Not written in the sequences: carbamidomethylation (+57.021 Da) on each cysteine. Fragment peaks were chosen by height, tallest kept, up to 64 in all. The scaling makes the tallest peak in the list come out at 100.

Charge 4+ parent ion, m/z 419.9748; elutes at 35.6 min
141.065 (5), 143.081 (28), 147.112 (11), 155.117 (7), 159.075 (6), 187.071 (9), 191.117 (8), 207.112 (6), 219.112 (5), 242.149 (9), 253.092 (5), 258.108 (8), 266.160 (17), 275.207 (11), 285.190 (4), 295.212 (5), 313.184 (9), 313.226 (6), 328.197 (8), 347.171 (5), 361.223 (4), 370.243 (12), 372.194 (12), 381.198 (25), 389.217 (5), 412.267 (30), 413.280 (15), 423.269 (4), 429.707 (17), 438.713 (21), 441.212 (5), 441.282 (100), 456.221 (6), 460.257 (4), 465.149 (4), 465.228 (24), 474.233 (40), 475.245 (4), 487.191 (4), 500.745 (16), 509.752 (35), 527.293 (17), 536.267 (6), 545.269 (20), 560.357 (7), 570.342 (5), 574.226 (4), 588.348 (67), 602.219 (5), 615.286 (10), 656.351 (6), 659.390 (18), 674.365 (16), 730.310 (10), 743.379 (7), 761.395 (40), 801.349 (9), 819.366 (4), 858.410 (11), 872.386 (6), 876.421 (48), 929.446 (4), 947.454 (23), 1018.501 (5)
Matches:
1) KAIGAFAAADSFDHKK [99%]
Mods: none
Chemical formula: C76H117N21O22
Calculated mass: 1675.8682 Da
Intensity explained: 86%
Bond coverage: 13 of 15
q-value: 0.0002
Protein's organism: Mus musculus
Measured neutral mass: 1675.870 Da
Order taken from the database: K1-I3
Ion assignments: 143.081 = internal AA, 147.112 = y1, 159.075 = internal AD-CO, 187.071 = internal AD, 191.117 = internal AF-CO, 219.112 = internal AF, 242.149 = internal AIG, 253.092 = internal DH, 258.108 = internal AAD, 266.160 = internal HK, 275.207 = y2, 295.212 = b3-H2O, 313.226 = b3, 347.171 = internal GAFA, 370.243 = b4, 372.194 = y6-H2O(2+), 381.198 = y6(2+), 389.217 = internal IGAF, 412.267 = y3, 423.269 = b5-H2O, 429.707 = y7-H2O(2+), 438.713 = y7(2+), 441.282 = b5, 465.228 = y8-H2O(2+), 474.233 = y8(2+), 487.191 = internal SFDH, 500.745 = y9-H2O(2+), 509.752 = y9(2+), 527.293 = y4, 536.267 = y10-H2O(2+), 545.269 = y10(2+), 560.357 = a6, 570.342 = b6-H2O, 588.348 = b6, 656.351 = y5-H2O, 659.390 = b7, 674.365 = y5, 743.379 = y6-H2O, 761.395 = y6, 858.410 = y7-H2O, 876.421 = y7, 929.446 = y8-H2O, 947.454 = y8, 1018.501 = y9

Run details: Derived from Mus musculus. The sample: material: tibialis anterior muscle (pooled); extract: diGly (K-ε-GG) ubiquitin remnant peptide enrichment. The enzyme used for digestion was trypsin. The mass spectrometer used was Orbitrap Fusion Lumos, with HCD as the fragmentation method.